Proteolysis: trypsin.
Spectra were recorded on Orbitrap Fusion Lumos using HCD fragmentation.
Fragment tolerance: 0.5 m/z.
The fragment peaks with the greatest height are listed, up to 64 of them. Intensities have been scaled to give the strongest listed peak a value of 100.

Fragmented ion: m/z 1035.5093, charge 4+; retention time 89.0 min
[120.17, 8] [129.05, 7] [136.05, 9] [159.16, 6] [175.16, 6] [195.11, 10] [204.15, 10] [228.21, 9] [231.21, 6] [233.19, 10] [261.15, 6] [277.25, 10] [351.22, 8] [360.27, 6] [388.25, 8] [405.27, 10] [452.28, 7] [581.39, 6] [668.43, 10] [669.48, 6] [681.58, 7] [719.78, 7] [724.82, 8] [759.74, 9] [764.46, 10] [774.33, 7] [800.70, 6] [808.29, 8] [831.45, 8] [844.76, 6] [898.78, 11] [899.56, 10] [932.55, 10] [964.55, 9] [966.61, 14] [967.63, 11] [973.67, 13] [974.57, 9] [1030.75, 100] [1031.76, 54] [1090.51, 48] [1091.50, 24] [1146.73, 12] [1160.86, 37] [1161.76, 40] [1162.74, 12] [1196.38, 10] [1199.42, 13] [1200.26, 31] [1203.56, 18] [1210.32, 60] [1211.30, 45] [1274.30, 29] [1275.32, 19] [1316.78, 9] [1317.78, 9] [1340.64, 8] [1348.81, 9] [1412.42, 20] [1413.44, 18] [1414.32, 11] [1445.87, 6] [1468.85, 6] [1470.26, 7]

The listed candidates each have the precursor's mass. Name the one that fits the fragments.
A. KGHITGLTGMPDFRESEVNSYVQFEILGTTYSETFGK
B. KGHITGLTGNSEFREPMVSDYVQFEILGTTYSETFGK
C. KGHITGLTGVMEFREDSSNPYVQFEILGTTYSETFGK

Pick C, KGHITGLTGVMEFREDSSNPYVQFEILGTTYSETFGK. Number of matched b and y ions: 20 for A, 21 for B and 24 for C.

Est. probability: 0.99
Explained peaks: b19++ (1030.75); b22++ (1210.32); y10 (1090.51); b21++ (1160.86); b23++ (1274.30); y10 iso1 (1091.50); b25++ (1412.42); y11 (1203.56); b18++ (973.67); b24+++ (898.78); y2 (204.15); y8 (932.55); y6 (668.43); b14++ (764.46); y12 iso1 (1317.78); b10 (964.55); y12 (1316.78); Imm-Y (136.05); y3 (351.22); y7 (831.45); b8 (808.29); Imm-F (120.17); y4 (452.28); b20+++ (719.78); y1-H2O (129.05); b21+++ (774.33); b26++ (1468.85); y5 (581.39); y13 (1445.87)